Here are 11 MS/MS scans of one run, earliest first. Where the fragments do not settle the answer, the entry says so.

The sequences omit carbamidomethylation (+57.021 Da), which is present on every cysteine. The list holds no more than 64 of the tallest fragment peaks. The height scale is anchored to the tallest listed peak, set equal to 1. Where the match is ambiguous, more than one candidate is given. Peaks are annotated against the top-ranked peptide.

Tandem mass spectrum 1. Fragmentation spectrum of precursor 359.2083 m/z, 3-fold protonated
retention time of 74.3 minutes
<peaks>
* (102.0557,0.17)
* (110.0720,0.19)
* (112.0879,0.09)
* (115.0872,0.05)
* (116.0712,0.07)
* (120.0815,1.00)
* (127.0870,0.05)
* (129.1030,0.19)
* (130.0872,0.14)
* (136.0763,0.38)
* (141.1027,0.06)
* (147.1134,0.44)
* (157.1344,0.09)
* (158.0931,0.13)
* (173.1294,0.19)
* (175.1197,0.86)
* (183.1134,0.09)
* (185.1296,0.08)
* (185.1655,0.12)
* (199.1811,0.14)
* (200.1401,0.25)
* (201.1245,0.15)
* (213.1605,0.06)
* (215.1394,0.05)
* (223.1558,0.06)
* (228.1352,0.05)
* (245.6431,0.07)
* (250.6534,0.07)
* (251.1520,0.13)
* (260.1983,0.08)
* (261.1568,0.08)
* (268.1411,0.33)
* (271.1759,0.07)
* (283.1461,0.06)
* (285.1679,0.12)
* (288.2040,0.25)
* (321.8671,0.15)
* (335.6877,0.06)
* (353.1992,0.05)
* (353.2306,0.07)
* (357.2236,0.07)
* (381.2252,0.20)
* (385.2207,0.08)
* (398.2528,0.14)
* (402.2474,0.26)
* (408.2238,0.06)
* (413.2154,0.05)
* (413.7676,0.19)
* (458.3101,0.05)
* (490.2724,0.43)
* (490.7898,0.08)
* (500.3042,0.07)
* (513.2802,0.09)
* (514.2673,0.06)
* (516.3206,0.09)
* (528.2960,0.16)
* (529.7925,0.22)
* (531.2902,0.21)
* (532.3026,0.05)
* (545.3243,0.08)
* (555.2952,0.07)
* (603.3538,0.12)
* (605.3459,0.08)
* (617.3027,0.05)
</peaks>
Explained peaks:
  102.0557 immonium E
  112.0879 immonium R-NH3
  120.0815 immonium F
  158.0931 y1-NH3+
  175.1197 y1+
  200.1401 int. NL-CO
  228.1352 int. NL
  268.1411 b2-NH3+
  271.1759 y2-NH3+
  285.1679 b2+
  288.2040 y2+
  353.1992 precursor-H2O+++
  381.2252 b3-NH3+
  385.2207 y3-NH3+
  398.2528 b3+
  402.2474 y3+
  513.2802 y4-H2O+
  514.2673 y4-NH3+
  528.2960 b4-NH3+
  531.2902 y4+
  545.3243 b4+
Putative peptide: QRLFENLR [0.99]
Formula: C47H78N16O13 | Observed mass: 1074.603 Da | Order not shown by the fragments: Q1-R2

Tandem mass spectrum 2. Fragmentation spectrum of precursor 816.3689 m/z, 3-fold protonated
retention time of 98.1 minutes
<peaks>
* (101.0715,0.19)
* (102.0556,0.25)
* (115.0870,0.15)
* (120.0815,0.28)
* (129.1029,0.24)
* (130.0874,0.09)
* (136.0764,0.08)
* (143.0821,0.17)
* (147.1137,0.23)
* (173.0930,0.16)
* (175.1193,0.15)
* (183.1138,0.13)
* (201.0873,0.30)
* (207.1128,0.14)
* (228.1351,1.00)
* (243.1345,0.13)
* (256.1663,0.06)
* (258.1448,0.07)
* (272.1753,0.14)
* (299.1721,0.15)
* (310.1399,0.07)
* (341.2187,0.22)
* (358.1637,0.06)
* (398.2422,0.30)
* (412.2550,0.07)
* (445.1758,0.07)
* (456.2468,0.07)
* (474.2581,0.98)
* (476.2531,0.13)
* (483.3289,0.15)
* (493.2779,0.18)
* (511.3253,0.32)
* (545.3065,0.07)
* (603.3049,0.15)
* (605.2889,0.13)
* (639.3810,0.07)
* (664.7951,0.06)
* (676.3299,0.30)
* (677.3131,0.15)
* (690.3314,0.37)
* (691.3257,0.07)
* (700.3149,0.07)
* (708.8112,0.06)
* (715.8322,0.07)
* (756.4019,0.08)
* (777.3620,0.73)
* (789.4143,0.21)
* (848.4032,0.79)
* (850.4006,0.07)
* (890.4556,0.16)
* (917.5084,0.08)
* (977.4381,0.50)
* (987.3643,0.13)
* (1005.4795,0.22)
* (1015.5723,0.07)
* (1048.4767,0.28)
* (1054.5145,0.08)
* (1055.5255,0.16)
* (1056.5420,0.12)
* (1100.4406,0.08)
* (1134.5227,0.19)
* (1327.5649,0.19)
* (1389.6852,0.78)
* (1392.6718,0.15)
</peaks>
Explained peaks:
  101.0715 a2+
  102.0556 immonium E
  115.0870 int. AA-CO
  129.1029 y1-H2O+
  130.0874 y1-NH3+
  143.0821 int. AA
  147.1137 y1+
  173.0930 int. AE-CO
  201.0873 int. AE
  228.1351 b3+
  258.1448 y2-H2O+
  299.1721 int. GLQ
  341.2187 b4+
  398.2422 b5+
  412.2550 int. LGLQ
  456.2468 y4-H2O+
  474.2581 y4+
  483.3289 a6+
  511.3253 b6+
  603.3049 y5+
  639.3810 b7+
  690.3314 y6+
  777.3620 y7+
  848.4032 y8+
  977.4381 y9+
  1048.4767 y10+
Putative peptide: GAVLGLQDGGDN(deam)DDAAEASSEPTEK [0.70] or GAVLGLQDGGDNDDAAEASSEPTEK as its M+1 isotope [0.25]
Observed mass: 2446.085 Da

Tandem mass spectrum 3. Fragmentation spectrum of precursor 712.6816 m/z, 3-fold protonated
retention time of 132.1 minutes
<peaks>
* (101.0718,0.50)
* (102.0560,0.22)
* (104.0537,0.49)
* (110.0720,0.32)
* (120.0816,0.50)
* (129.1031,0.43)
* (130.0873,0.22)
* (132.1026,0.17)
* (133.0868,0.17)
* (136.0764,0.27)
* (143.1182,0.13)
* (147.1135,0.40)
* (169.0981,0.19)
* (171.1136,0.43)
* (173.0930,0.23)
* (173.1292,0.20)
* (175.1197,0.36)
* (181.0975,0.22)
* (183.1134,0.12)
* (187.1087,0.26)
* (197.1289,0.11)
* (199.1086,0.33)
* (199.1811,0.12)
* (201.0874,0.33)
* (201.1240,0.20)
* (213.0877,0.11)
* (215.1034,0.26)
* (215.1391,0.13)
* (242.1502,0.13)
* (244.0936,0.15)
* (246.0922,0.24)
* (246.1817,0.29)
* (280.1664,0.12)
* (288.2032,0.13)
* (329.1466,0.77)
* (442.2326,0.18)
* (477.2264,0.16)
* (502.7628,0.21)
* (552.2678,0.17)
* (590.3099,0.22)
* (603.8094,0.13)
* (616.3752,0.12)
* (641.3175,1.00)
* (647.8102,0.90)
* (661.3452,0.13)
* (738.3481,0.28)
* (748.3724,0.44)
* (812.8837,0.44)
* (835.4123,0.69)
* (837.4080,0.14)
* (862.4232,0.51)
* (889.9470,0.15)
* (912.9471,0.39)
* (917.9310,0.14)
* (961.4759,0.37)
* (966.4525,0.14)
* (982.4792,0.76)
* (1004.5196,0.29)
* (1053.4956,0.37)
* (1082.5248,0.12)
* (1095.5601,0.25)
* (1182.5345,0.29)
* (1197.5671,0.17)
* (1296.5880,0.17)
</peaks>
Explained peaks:
  102.0560 immonium E
  104.0537 immonium M
  120.0816 immonium F
  129.1031 y1-H2O+
  130.0873 y1-NH3+
  147.1135 y1+
  187.1087 a2+
  215.1034 b2+
  246.1817 y2+
  641.3175 b6+
  748.3724 y12++
  812.8837 y13++
  862.4232 y14++
  912.9471 y15++
  961.4759 y16++
Putative peptide: VDPTVENEETFMNRVEVK [0.90]
Formula: C91H146N24O33S | Observed mass: 2135.023 Da | Order not shown by the fragments: V1-D2, N7-E16

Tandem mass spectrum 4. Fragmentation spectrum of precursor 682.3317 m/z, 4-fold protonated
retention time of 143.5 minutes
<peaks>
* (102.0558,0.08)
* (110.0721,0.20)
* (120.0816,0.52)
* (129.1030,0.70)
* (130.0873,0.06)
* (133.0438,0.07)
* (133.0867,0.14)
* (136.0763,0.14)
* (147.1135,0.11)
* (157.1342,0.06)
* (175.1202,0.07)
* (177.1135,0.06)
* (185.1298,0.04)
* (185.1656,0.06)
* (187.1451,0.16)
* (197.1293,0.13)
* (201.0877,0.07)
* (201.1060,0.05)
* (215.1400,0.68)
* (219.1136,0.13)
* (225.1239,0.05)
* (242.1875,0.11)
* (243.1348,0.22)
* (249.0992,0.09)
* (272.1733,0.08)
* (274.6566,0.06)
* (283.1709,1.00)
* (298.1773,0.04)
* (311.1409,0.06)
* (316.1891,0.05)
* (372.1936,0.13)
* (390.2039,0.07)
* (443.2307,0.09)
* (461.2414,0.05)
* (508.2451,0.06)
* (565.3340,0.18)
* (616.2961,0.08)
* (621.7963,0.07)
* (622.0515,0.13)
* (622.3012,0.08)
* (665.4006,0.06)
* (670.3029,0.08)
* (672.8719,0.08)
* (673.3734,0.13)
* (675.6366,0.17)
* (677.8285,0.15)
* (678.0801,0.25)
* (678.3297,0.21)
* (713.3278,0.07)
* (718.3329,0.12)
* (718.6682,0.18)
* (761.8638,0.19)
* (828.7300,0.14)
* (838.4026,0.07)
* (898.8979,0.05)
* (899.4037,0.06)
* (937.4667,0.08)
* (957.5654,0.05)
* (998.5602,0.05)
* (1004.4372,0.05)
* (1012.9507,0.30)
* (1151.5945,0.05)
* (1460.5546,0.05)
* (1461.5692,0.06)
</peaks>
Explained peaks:
  102.0558 a1+
  110.0721 immonium H
  120.0816 immonium F
  133.0438 immonium C(cam)
  157.1342 int. AL-CO
  175.1202 y1+
  185.1298 int. AL
  215.1400 a2+
  219.1136 int. FA
  225.1239 b2-H2O+
  242.1875 int. LK
  243.1348 b2+
  272.1733 y2+
  274.6566 y4-NH3++
  283.1709 y4++
  372.1936 b3-H2O+
  390.2039 b3+
  443.2307 b4-H2O+
  461.2414 b4+
  508.2451 y12+++
  565.3340 y4+
  616.2961 y9++
  621.7963 y20++++
  622.0515 y20++++ M+1
  622.3012 y20++++ M+2
  675.6366 y16+++
  677.8285 precursor-H2O++++
  678.0801 precursor-NH3++++
  678.3297 precursor-NH3++++ M+1
  718.3329 y17+++
  718.6682 y17+++ M+1
  761.8638 y12++
  828.7300 y20+++
  898.8979 y14++
  899.4037 y14++ M+1
  1004.4372 y16-NH3++
  1012.9507 y16++
Putative peptide: ELFALKPMNCPGHCLMFDHRPR [0.99]
Formula: C119H184N36O30S4 | Observed mass: 2725.298 Da | Order not shown by the fragments: E1-L2, P7-M8, N9-C10, P11-H13, C14-D18, H19-R20

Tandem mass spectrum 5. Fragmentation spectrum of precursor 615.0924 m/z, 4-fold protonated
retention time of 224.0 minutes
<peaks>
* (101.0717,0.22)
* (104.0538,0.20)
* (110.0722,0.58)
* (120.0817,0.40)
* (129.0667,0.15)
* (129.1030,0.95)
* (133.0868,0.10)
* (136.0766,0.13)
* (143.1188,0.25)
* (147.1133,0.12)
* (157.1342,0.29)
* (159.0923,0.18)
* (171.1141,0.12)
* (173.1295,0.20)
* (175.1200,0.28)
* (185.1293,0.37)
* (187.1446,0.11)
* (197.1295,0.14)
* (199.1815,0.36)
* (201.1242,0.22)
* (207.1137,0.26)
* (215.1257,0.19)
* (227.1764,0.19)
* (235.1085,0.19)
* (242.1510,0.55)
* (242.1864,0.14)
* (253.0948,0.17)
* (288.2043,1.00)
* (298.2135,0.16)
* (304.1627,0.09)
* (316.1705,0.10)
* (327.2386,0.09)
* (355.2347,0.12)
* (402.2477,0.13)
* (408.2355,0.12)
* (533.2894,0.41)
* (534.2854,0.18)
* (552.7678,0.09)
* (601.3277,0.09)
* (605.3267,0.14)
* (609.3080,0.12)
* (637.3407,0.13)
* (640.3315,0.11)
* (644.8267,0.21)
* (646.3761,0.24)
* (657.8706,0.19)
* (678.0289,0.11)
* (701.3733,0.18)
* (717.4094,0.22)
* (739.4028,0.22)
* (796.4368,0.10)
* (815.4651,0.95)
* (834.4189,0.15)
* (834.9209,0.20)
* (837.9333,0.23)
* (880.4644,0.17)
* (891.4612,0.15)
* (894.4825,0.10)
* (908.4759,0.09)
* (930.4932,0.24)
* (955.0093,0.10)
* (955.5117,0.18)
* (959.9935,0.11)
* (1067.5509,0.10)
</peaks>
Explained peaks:
  101.0717 a2+
  104.0538 immonium M
  110.0722 immonium H
  129.0667 b2+
  143.1188 int. GL-CO
  157.1342 int. LA-CO
  171.1141 int. GL
  175.1200 y1+
  185.1293 int. LA
  199.1815 int. LL-CO
  227.1764 int. LL
  242.1510 b3+
  253.0948 int. HD
  288.2043 y2+
  298.2135 int. LLA
  316.1705 int. ALM
  327.2386 a4+
  355.2347 b4+
  408.2355 y7++
  534.2854 y9++
  605.3267 y5+
  640.3315 y16+++
  678.0289 y17+++
  739.4028 y19+++
  815.4651 y7+
  837.9333 y14++
  894.4825 y15++
  930.4932 y8+
  959.9935 y16++
  1067.5509 y9+
Putative peptide: AGLLALMLHQTIQHDPLTTDLR [0.99]
Formula: C108H181N31O32S | Observed mass: 2456.340 Da | Order not shown by the fragments: A1-G2, H9-Q13, P16-L17, T18-D20

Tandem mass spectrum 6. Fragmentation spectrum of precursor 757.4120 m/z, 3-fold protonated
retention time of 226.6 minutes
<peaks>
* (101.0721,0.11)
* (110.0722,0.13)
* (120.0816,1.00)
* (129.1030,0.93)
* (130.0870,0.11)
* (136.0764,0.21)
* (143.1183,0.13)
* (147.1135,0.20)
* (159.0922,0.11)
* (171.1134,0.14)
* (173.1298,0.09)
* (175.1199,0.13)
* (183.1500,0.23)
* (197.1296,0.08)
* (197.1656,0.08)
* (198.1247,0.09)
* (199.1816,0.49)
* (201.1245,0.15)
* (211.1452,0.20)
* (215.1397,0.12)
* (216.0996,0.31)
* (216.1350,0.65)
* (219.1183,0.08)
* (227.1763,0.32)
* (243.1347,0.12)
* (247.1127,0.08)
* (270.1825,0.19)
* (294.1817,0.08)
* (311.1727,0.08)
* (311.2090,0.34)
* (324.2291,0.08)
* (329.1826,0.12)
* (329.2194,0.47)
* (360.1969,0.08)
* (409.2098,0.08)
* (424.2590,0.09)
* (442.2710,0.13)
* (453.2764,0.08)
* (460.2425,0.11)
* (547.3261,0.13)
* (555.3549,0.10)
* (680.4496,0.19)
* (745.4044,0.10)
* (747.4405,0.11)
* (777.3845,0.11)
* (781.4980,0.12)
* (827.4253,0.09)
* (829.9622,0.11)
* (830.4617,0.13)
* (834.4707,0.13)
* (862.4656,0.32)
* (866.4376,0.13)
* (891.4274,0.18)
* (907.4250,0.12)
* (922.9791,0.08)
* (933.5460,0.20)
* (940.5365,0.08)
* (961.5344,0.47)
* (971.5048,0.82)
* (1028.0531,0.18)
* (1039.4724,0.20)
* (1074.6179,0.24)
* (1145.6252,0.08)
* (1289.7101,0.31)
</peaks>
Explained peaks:
  110.0722 immonium H
  120.0816 immonium F
  129.1030 y1-H2O+
  130.0870 y1-NH3+
  147.1135 y1+
  159.0922 immonium W
  198.1247 b2-H2O+
  216.1350 b2+
  270.1825 b5++
  311.2090 b3-H2O+
  324.2291 int. LPI
  329.2194 b3+
  409.2098 y3+
  866.4376 y14++
  922.9791 y15++
  971.5048 y16++
  1028.0531 y17++
  1039.4724 y8+
Putative peptide: SKLPILELSHIWELSDFDK [0.90]
Formula: C106H164N24O31 | Observed mass: 2269.214 Da | Order not shown by the fragments: S1-K2, L6-I11, W12-D16, F17-D18

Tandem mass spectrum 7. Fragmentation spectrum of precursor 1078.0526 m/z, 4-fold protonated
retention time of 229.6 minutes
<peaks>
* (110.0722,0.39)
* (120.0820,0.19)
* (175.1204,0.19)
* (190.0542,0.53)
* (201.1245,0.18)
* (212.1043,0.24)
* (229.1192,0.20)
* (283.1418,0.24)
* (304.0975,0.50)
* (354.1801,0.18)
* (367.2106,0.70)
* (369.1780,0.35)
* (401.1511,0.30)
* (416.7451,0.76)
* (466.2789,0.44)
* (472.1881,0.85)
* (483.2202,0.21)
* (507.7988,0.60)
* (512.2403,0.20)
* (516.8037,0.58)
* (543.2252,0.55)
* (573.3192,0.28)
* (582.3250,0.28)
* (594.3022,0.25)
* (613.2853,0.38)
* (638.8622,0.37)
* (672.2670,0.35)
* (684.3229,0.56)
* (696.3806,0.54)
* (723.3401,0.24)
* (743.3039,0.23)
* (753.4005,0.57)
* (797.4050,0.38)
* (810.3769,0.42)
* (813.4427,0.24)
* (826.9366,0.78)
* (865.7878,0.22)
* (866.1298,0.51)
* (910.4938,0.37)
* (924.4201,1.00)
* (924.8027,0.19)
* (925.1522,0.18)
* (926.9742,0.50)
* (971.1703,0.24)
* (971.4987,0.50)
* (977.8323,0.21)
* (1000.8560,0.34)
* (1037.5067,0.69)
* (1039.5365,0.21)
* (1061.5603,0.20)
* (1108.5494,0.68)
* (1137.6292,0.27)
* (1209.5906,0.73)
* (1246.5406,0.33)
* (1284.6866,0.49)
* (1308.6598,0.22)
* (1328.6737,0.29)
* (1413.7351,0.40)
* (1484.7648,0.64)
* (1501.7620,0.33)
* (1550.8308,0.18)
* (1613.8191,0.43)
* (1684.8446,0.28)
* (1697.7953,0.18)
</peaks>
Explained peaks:
  110.0722 immonium H
  120.0820 immonium F
  175.1204 y1+
  201.1245 int. VT
  229.1192 int. LD
  367.2106 b7++
  416.7451 b8++
  466.2789 b9++
  507.7988 b10-H2O++
  516.8037 b10++
  573.3192 b11-H2O++
  582.3250 b11++
  594.3022 y5+
  638.8622 b12++
  696.3806 b13++
  723.3401 y6+
  753.4005 b14++
  810.3769 y7+
  826.9366 b15++
  924.4201 y8+
  1000.8560 b28+++
  1037.5067 y9+
  1108.5494 y10+
  1209.5906 y11+
  1308.6598 y12+
  1328.6737 y25++
Putative peptide: RAALPSHVVTMLDNFPTNLHPMSQLSAAVTALNSESNFAR as its M+1 isotope [0.85]
Formula: C187H299N55O58S2 | Observed mass: 4308.181 Da (M+1 peak) | Order not shown by the fragments: R1-H7, P16-A28, S36-A39

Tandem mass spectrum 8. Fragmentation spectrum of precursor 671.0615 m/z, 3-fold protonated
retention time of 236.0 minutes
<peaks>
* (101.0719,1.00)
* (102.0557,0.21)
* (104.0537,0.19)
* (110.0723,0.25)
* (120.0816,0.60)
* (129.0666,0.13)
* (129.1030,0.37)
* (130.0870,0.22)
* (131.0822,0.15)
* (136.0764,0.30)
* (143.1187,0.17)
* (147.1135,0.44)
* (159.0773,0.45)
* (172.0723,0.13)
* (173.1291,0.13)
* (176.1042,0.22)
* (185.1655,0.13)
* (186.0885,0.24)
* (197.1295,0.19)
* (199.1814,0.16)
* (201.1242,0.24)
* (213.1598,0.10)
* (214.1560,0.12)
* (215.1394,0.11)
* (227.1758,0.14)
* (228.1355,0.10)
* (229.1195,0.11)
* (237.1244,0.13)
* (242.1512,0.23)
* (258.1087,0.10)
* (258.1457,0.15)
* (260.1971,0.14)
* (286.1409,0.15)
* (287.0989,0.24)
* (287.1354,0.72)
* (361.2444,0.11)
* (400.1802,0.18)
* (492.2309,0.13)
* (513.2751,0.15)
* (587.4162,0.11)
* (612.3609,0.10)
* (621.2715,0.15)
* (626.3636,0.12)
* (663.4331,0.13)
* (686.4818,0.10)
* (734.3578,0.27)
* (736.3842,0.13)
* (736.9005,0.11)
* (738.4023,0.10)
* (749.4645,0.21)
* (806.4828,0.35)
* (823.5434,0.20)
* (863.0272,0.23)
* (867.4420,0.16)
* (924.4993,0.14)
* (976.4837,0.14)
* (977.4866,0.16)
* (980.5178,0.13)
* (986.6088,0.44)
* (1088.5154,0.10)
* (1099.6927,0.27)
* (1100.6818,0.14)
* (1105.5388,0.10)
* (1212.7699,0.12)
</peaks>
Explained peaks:
  101.0719 immonium Q
  110.0723 immonium H
  129.1030 y1-H2O+
  130.0870 y1-NH3+
  131.0822 a2+
  136.0764 immonium Y
  147.1135 y1+
  159.0773 b2+
  260.1971 y2+
  286.1409 int. GDL
  287.0989 int. NGD
  287.1354 b3+
  361.2444 y3+
  587.4162 y5+
  663.4331 y11++
  686.4818 y6+
  749.4645 y13++
  806.4828 y14++
  823.5434 y7+
  863.0272 y15++
  986.6088 y8+
  1099.6927 y9+
  1212.7699 y10+
Putative peptide: TGQINGDLLIYHVLLTLK [0.99]
Formula: C93H155N23O26 | Observed mass: 2010.163 Da | Order not shown by the fragments: T1-G2, G6-D7

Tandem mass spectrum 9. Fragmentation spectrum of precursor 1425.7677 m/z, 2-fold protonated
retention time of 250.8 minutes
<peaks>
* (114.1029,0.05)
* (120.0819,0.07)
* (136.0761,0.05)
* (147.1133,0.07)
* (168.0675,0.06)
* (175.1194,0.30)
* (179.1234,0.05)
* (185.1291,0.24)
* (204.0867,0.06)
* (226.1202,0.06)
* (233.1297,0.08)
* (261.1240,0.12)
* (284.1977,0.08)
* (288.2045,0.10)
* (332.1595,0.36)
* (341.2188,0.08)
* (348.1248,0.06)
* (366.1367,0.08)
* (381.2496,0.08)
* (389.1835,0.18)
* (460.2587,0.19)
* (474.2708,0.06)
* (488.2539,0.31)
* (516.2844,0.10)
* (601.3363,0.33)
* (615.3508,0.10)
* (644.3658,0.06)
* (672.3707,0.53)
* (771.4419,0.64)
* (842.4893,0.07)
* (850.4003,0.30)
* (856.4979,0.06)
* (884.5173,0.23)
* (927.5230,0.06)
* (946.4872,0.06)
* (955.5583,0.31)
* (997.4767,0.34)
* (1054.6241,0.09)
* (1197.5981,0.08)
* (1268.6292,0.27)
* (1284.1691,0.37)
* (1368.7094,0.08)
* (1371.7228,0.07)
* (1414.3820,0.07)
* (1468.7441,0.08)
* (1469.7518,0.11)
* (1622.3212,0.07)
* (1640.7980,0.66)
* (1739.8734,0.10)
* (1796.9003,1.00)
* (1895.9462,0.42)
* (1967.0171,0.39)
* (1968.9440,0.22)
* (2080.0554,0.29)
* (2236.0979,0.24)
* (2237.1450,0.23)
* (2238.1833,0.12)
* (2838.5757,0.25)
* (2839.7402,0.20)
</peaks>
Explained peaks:
  120.0819 immonium F
  136.0761 immonium Y
  175.1194 y1+
  185.1291 b2+
  233.1297 int. PY-CO
  261.1240 int. PY
  284.1977 b3+
  288.2045 y2+
  332.1595 int. PYA
  341.2188 int. AGVL
  381.2496 b4+
  389.1835 int. PYAG
  474.2708 y4+
  488.2539 int. PYAGV
  601.3363 int. PYAGVL
  615.3508 b6+
  672.3707 b7+
  771.4419 b8+
  850.4003 y8+
  884.5173 b9+
  955.5583 b10+
  997.4767 y9+
  1054.6241 b11+
  1197.5981 y11+
  1268.6292 y12+
  1284.1691 y26++
  1468.7441 y14+
  1469.7518 y14+ M+1
  1640.7980 y16+
  1739.8734 y17+
  1796.9003 y18+
  1895.9462 y19+
  1967.0171 y20+
  2080.0554 y21+
Putative peptide: ALVPYAGVLAVGVGDTVASIFGSTMGEIR [0.99]
Formula: C128H208N32O39S | Observed mass: 2849.521 Da | Order not shown by the fragments: A1-L2, Y5-A6, G14-D15, T16-V17, S19-I20, G22-M25, G26-E27

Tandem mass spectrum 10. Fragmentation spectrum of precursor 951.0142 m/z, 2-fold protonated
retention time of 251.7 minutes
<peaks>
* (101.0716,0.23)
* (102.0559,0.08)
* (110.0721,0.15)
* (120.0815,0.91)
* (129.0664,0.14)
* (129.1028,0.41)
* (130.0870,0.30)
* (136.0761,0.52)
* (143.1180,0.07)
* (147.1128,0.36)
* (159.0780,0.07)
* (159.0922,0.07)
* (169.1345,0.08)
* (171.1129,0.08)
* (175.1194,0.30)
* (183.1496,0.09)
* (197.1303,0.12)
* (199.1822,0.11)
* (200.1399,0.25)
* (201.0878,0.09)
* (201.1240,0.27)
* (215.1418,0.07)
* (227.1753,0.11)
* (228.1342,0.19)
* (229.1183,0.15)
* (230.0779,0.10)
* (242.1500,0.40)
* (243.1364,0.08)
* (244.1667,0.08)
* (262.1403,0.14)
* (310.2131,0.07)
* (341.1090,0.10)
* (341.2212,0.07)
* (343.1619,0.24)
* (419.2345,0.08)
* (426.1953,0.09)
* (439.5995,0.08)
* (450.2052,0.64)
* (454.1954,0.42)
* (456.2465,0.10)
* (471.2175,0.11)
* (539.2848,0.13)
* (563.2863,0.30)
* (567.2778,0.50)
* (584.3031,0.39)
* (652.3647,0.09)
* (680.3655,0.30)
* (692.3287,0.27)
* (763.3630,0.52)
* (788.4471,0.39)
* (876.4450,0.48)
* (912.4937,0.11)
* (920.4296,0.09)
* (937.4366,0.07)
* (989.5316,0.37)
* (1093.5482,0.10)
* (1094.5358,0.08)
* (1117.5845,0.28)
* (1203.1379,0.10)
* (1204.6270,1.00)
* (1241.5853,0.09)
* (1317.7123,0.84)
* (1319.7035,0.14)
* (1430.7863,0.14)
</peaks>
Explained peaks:
  101.0716 a2+
  102.0559 immonium E
  129.0664 b2+
  129.1028 y1-H2O+
  130.0870 y1-NH3+
  143.1180 int. LG-CO
  147.1128 y1+
  171.1129 int. LG
  199.1822 int. LL-CO
  200.1399 int. NL-CO
  201.0878 int. AE
  201.1240 int. LS
  227.1753 int. LL
  228.1342 int. NL
  229.1183 int. LD
  230.0779 int. DN
  242.1500 b3+
  243.1364 int. EL
  262.1403 y2+
  341.2212 int. NLL
  343.1619 int. LDN
  450.2052 y4+
  454.1954 b5-NH3+
  456.2465 int. LDNL
  471.2175 b5+
  563.2863 y5+
  567.2778 b6-NH3+
  584.3031 b6+
  680.3655 b7-NH3+
  692.3287 y6+
  763.3630 y7+
  876.4450 y8+
  912.4937 b9+
  989.5316 y9+
  1117.5845 y10+
  1204.6270 y11+
  1317.7123 y12+
  1430.7863 y13+
Putative peptide: GALDNLLSQLIAELGMDK [0.99]
Formula: C82H141N21O28S | Observed mass: 1900.014 Da | Order not shown by the fragments: G1-A2, D4-N5, G15-M16

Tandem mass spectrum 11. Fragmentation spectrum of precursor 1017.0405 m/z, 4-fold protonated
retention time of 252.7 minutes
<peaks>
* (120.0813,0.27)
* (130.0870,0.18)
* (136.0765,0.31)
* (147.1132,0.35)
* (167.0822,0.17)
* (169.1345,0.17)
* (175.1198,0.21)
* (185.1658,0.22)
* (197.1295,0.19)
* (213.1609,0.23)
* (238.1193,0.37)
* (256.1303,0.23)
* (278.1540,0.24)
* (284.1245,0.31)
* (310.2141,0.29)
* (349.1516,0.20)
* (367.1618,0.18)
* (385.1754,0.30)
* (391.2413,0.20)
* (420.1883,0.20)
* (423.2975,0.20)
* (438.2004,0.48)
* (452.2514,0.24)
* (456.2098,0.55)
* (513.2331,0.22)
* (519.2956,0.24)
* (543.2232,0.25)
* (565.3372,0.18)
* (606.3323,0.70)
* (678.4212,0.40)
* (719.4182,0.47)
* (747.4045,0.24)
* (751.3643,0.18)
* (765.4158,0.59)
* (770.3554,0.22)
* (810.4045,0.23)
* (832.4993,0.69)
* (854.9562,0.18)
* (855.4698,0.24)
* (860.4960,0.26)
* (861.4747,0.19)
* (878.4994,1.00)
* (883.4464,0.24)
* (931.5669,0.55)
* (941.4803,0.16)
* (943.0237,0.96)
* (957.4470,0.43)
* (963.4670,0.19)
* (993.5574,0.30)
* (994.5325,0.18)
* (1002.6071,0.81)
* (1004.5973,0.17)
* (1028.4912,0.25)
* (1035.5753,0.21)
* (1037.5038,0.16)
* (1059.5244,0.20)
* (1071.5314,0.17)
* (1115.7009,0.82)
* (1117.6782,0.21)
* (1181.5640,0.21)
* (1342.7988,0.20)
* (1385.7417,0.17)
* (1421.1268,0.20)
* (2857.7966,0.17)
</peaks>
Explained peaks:
  130.0870 y1-NH3+
  147.1132 y1+
  169.1345 int. PV-CO
  185.1658 int. VI-CO
  197.1295 int. PV
  213.1609 int. VI
  238.1193 int. APS-H2O
  256.1303 int. APS
  278.1540 y2+
  284.1245 int. PAD
  310.2141 int. PVI
  367.1618 b4-H2O+
  385.1754 b4+
  391.2413 y3+
  423.2975 int. PVIL
  438.2004 b5-H2O+
  452.2514 int. PSAPV
  456.2098 b5+
  513.2331 int. PSAEQ
  519.2956 y4+
  543.2232 int. PADMQ
  565.3372 int. PSAPVI
  606.3323 y5+
  719.4182 y6+
  747.4045 b8-H2O+
  765.4158 b8+
  832.4993 y7+
  860.4960 b9-H2O+
  878.4994 b9+
  931.5669 y8+
  943.0237 y17++
  993.5574 y18++
  1002.6071 y9+
  1115.7009 y10+
  1342.7988 y12+
Putative peptide: EAPSAPVILPSAEQTTLEASSTPADMQNILAVLLSQLMK [0.90]
Formula: C177H298N44O60S2 | Observed mass: 4064.133 Da | Order not shown by the fragments: E1-S4, P6-I8, P10-S21, P23-Q27, N28-I29

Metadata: The sample was obtained from Homo sapiens. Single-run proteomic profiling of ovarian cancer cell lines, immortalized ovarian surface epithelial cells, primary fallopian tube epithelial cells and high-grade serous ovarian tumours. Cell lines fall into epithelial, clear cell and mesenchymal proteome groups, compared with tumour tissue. Experimental condition: material: cell line; clinical group: cervical cancer; strain: ME180C13. Protease for the digest: trypsin. The method of fragmentation was HCD.